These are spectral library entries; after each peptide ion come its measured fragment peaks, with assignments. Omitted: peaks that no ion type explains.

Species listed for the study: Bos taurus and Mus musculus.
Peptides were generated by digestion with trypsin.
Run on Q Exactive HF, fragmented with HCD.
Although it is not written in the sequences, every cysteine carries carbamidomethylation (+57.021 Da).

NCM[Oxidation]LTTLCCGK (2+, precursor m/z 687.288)
104.053 267 imm M
129.103 239 y(1)-H2O
133.043 198 imm C(cam)
147.113 136 y(1)
186.123 75 y(2)-H2O
187.108 181 y(2)-NH3
204.134 259 y(2)
215.139 122 int. LT
247.086 148 a(2)
258.054 76 b(2)-NH3
274.122 73 int. LC
275.081 821 b(2)
308.072 75 int. CM[Oxidation]
321.067 90 int. CC
364.165 702 y(3)
422.116 312 b(3)
524.196 722 y(4)
637.278 386 y(5)
738.326 532 y(6)
821.358 105 y(7)-H2O
839.375 999 y(7)
952.464 459 y(8)
1035.493 278 y(9)-CH4SO
Estimated confidence: confident, 99%

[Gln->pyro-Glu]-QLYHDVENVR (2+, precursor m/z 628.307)
110.071 872 imm H
112.087 55 imm R-NH3
136.076 633 imm Y
158.092 108 y(1)-NH3
175.119 289 y(1)
197.128 82 a(2)
225.123 37 b(2)
244.092 33 int. EN
253.093 184 int. HD
257.160 39 y(2)-NH3
273.134 137 int. YH-CO
274.186 42 y(2)
301.128 101 int. YH
371.202 49 y(3)-NH3
388.230 167 y(3)
416.155 37 int. YHD
425.708 37 y(7)-H2O^2
434.716 632 y(7)^2
458.185 29 int. DVEN
481.201 28 int. HDVE
497.250 237 a(4)
516.245 72 y(8)^2
517.273 196 y(4)
525.244 145 b(4)
616.343 476 y(5)
619.306 47 precursor-H2O^2
640.272 308 b(5)
711.349 28 a(6)
731.368 999 y(6)
739.338 64 b(6)
868.420 289 y(7)
Estimated confidence: confident, 99%

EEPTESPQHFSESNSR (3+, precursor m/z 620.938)
171.113 387 int. PT-CO
175.119 115 y(1)
181.097 175 int. PT-H2O
199.108 286 int. PT
226.118 192 int. PQ
231.098 636 a(2)
241.081 326 b(2)-H2O
259.093 158 b(2)
328.149 89 a(3)
415.183 160 int. PTES
463.223 230 y(4)
482.219 352 y(8)^2
534.909 139 y(14)^3
537.241 112 y(9)-H2O^2
537.735 164 y(9)-NH3^2
592.266 121 y(5)
594.774 629 y(10)^2
629.281 101 y(11)-H2O^2
638.289 448 y(11)^2
640.293 155 int. PTESPQ
679.301 919 y(6)
693.805 249 y(12)-H2O^2
702.814 214 y(12)^2
744.330 97 y(13)-H2O^2
753.334 497 y(13)^2
801.865 303 y(14)^2
826.370 999 y(7)
963.431 597 y(8)
1091.485 122 y(9)
1188.540 401 y(10)
1275.566 119 y(11)
Estimated confidence: confident, 99%

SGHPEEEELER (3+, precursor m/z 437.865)
102.055 766 imm E
110.072 999 imm H
158.093 100 y(1)-NH3
175.119 906 y(1)
195.088 120 int. GH
227.102 221 int. PE
264.108 191 b(3)-H2O
282.121 489 b(3)
286.151 97 y(2)-H2O
287.135 145 y(2)-NH3
304.161 475 y(2)
417.248 572 y(3)
508.218 248 b(5)
528.279 237 y(4)-H2O
546.288 457 y(4)
637.259 242 b(6)
657.315 135 y(5)-H2O
675.333 167 y(5)
Estimated confidence: confident, 99%